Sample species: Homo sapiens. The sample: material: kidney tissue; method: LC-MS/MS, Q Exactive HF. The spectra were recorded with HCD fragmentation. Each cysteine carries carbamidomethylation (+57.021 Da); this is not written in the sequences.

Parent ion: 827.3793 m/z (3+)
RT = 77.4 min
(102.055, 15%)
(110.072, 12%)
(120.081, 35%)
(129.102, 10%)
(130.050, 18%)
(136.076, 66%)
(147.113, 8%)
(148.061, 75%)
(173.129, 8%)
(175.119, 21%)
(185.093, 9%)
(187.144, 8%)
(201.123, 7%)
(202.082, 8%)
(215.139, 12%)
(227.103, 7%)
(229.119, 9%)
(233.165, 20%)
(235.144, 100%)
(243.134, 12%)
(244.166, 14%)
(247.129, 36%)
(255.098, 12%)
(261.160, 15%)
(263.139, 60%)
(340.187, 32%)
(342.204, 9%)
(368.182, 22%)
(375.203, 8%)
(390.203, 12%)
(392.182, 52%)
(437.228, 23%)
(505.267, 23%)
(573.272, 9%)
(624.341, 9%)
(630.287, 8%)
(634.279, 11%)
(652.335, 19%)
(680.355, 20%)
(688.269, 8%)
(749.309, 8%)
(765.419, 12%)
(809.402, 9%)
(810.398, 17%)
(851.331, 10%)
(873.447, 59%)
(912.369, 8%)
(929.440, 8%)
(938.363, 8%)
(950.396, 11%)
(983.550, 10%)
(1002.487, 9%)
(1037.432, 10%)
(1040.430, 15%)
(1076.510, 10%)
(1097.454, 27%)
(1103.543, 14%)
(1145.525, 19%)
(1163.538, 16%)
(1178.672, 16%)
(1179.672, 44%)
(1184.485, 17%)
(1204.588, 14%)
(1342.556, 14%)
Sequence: YVELFLNSTAGTSGGAYDHSYVE (99%)
Mods: none
Molecular formula: C111H158N26O39
Monoisotopic mass: 2479.1179 Da
Precursor error: -0.8 ppm
Share of listed intensity explained: 59%
From protein: Heterogeneous nuclear ribonucleoprotein H2 (HNRNPH2, P55795)
Position in protein: 356-378
Organism: Homo sapiens
Order not fixed by the main ion series: Y1-V2, N7-A10, G11-T12, G15-A16, H19-Y21
Fragment ions:
102.055 → immonium E
110.072 → immonium H
120.081 → immonium F
130.050 → y1-H2O
136.076 → immonium Y
148.061 → y1
202.082 → internal NS
215.139 → internal EL-CO
229.119 → y2-H2O
233.165 → internal LF-CO
235.144 → a2
243.134 → internal EL
247.129 → y2
261.160 → internal LF
263.139 → b2
342.204 → internal VEL
375.203 → internal FLN
390.203 → internal ELF
392.182 → b3
505.267 → b4
624.341 → a5
634.279 → y5
652.335 → b5
749.309 → y6
765.419 → b6
912.369 → y7
1040.430 → y9
1097.454 → y10
1184.485 → y11
1342.556 → y13